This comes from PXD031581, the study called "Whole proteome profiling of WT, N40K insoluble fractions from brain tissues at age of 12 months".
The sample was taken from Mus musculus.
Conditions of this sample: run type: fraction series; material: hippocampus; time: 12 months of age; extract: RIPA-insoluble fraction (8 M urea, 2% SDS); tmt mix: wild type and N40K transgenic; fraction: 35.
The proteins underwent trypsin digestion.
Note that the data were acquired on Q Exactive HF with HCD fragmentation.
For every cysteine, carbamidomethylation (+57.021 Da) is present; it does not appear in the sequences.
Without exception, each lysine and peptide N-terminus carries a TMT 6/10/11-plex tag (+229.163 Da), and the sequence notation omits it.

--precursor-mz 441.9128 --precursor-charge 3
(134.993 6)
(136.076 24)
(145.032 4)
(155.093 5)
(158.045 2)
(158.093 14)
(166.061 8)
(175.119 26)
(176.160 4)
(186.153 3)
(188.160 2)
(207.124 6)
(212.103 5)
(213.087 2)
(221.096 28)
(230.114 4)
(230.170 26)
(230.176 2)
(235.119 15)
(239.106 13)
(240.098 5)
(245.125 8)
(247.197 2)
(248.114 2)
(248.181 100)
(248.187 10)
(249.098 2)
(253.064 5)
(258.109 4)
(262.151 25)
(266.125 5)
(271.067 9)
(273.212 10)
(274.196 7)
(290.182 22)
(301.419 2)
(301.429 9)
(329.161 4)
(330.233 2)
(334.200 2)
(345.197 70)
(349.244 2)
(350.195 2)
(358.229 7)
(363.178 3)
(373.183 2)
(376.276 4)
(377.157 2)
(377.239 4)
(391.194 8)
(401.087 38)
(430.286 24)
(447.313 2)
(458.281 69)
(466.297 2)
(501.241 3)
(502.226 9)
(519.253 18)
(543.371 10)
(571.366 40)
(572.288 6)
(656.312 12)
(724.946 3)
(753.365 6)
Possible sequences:
#1 DLLPHQESR - 0.99
Elemental formula: C54[13C]4H95N16[15N]O18; Theoretical neutral mass: 1322.7146 Da; Organism: Mus musculus; Neutral mass: 1322.717 Da
Matched peaks:
158.093 y1-NH3
175.119 y1
207.124 internal PH-CO
230.114 internal QE-CO
230.170 tag ion
235.119 internal PH
240.098 internal QE-H2O
245.125 y2-NH3
258.109 internal QE
262.151 y2
266.125 internal HQ
345.197 b1
363.178 internal PHQ
373.183 y3-H2O
391.194 y3
430.286 a2
458.281 b2
501.241 y4-H2O
502.226 y4-NH3
519.253 y4
543.371 a3
571.366 b3
656.312 y5
753.365 y6